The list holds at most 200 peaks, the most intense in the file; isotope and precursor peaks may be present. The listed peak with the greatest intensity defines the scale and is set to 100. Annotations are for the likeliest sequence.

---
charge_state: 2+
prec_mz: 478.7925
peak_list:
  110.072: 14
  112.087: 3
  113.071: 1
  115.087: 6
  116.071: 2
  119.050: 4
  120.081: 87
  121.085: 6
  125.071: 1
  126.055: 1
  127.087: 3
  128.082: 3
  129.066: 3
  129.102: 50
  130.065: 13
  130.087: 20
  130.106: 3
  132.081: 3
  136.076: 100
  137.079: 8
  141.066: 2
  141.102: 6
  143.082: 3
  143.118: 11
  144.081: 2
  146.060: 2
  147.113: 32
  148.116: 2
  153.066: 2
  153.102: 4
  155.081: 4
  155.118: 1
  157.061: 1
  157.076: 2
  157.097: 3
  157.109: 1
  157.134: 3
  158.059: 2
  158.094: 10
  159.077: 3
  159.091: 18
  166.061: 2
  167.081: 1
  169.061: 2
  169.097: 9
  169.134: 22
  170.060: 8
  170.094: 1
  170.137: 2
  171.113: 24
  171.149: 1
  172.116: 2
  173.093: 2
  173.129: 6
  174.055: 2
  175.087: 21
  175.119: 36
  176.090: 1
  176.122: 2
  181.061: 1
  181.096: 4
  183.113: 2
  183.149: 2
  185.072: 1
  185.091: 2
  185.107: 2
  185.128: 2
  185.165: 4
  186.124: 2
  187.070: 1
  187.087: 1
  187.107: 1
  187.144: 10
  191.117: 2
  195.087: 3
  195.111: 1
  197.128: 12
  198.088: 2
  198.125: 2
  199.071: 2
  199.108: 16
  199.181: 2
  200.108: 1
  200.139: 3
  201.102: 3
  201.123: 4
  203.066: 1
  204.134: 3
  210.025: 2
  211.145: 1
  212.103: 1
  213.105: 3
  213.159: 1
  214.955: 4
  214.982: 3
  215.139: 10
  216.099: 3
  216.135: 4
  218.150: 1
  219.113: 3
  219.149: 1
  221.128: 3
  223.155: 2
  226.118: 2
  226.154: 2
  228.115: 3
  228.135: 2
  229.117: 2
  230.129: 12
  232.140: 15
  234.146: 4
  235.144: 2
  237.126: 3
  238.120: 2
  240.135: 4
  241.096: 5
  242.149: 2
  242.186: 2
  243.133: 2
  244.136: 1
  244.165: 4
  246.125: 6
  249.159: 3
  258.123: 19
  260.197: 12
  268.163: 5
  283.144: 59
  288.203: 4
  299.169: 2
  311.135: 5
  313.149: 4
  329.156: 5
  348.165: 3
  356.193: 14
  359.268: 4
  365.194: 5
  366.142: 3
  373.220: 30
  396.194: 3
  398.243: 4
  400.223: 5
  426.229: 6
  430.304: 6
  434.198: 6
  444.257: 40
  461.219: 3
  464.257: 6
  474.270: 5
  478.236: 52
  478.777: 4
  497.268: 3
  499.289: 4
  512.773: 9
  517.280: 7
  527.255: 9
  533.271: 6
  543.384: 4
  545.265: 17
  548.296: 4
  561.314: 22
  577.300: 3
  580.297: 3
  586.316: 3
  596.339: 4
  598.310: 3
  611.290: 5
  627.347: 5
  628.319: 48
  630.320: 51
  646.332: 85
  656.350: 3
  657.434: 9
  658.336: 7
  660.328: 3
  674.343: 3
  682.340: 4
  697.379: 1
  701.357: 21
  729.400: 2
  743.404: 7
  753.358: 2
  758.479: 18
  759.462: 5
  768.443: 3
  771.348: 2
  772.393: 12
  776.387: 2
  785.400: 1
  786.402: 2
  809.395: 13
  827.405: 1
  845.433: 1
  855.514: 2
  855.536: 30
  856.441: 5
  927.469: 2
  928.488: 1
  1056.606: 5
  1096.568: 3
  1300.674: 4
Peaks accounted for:
129.10: y(1)-H2O
130.09: y(1)-NH3
130.11: y(1)-H2O iso1
147.11: y(1)
148.12: y(1) iso1
171.11: a(2)
172.12: a(2) iso1
181.10: b(2)-H2O
199.11: b(2)
242.19: y(2)-H2O
260.20: y(2)
359.27: y(3)
396.19: b(4)-H2O
430.30: y(4)
543.38: y(5)
598.31: b(6)
657.43: y(6)
697.38: b(7)
758.48: y(7)
855.54: y(8)
Peptide: TPTNIAVIK (confidence 90%)
Modifications: none; Elemental formula: C43H77N11O13; Theoretical neutral mass: 955.5702 Da; Cleavages seen: 8 of 8; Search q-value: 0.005; Organism: Brachypodium distachyon; Precursor neutral mass: 955.570 Da; Stretches of unproven order: none

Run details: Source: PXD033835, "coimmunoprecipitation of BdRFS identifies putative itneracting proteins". Sample from Brachypodium distachyon. Experimental condition: material: leaf; health: healthy; extract: co-immunoprecipitation eluate, in-gel trypsin digest. Peptides were produced with trypsin as the protease. Data acquired on Q Exactive HF. Note that fragments of known charge are reported as if singly charged.